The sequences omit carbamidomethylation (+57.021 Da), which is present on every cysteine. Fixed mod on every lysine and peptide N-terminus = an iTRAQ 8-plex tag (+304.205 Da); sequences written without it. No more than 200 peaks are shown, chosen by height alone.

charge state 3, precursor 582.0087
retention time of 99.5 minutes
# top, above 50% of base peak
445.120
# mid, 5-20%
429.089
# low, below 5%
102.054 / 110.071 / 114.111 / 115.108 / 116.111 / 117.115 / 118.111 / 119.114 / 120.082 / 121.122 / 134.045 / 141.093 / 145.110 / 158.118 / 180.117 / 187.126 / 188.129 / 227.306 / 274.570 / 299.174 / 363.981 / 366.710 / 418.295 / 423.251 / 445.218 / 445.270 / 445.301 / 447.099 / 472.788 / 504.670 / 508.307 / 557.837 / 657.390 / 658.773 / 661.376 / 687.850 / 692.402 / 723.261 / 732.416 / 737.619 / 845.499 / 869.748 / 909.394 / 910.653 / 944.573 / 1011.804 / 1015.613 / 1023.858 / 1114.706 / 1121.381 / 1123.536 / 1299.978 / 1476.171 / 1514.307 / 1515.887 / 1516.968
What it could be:
* INEAIVAVQAIIAD | 90%
Mods: only the fixed ones
Elemental formula: C71[13C]7H134N19[15N]O24
Theoretical neutral mass: 1743.0085 Da
Mass error: -2.4 ppm
Cleavages seen: 7 of 13
Order not fixed by the main ion series: N2-E3, V8-A13
Labelled peaks: 102.054 = imm E; 114.111 = tag reporter; 115.108 = tag reporter; 116.111 = tag reporter; 117.115 = tag reporter; 118.111 = tag reporter; 119.114 = tag reporter; 121.122 = tag reporter; 134.045 = y1; 418.295 = b1; 661.376 = b3; 732.416 = b4; 845.499 = b5; 944.573 = b6; 1015.613 = b7

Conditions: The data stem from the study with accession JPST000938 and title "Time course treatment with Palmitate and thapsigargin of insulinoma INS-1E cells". This one is from Rattus rattus. Experimental condition: material: INS-1E insulinoma cells; strain: INS-1E. Digestion: trypsin. MS2 spectra: HCD, acquired on LTQ Orbitrap Velos.